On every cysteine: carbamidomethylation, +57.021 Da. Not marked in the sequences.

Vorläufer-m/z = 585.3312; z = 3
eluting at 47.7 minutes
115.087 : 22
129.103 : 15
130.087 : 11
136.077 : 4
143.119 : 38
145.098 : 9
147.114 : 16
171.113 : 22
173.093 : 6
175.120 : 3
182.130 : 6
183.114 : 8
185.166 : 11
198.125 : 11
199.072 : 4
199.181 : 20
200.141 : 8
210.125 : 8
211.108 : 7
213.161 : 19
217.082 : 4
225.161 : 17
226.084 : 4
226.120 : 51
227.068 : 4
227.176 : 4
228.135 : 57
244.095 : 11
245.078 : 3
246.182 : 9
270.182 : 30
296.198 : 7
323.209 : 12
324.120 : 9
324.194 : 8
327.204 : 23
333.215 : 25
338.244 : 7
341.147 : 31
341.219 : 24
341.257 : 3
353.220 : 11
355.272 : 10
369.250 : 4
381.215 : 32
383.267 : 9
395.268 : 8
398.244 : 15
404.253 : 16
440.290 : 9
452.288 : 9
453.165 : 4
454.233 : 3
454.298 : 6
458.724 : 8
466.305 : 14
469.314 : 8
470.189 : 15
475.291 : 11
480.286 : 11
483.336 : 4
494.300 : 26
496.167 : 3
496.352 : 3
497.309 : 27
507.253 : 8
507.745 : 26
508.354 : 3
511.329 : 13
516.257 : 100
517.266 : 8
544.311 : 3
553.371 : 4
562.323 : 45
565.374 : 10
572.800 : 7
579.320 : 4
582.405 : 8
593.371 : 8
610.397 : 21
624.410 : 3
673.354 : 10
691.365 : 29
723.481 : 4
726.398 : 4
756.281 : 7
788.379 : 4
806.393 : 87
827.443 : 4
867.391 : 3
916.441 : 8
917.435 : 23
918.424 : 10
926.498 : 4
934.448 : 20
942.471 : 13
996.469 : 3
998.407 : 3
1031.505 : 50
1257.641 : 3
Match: GLVQVIIPQDESAASVK
Match confidence: 0.99
Modifications: none
Molecular formula: C77H132N20O26
Mass error: +5.5 ppm
Backbone bonds with an ion: 15 of 16
Protein: Aspartate--tRNA ligase, mitochondrial (DARS2, Q6PI48)
Protein positions: 88-104
Taxon: Homo sapiens
Residues the ladder does not order: G1-L2
Peaks accounted for: y1 147.114, y2 246.182, y3 333.215, y4 404.253, y5 475.291, y6 562.323, y7 691.365, y8 806.393, y9 934.448, y10 1031.505, y10 2+ 516.257, y11 2+ 572.800, b2 171.113, b3 270.182, b4 398.244, b5 497.309, b6 610.397, b7 723.481, y1-H2O 129.103, y1-NH3 130.087, y6-H2O 544.311, y7-H2O 673.354, y8-H2O 788.379, y9-H2O 916.441, y9-H2O 2+ 458.724, y10-H2O 2+ 507.253, y10-NH3 2+ 507.745, b4-NH3 381.215, b5-NH3 480.286, b6-NH3 593.371, a2 143.119, a5 469.314, int(LV-CO) 185.166, int(PQ-CO) 198.125, int(ES-H2O) 199.072, int(II-CO) 199.181, int(VQ-CO) 200.141, int(LV) 213.161, int(ES) 217.082, int(PQ) 226.120, int(DE-H2O) 227.068, int(II) 227.176, int(VQ) 228.135, int(QD) 244.095, int(DE) 245.078, int(VQV) 327.204, int(PQD) 341.147, int(LVQ) 341.219, int(LVQV) 440.290, int(IIPQ) 452.288, int(IPQD) 454.233, int(PQDE) 470.189

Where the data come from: The sample derives from Homo sapiens. The fragments were produced by HCD.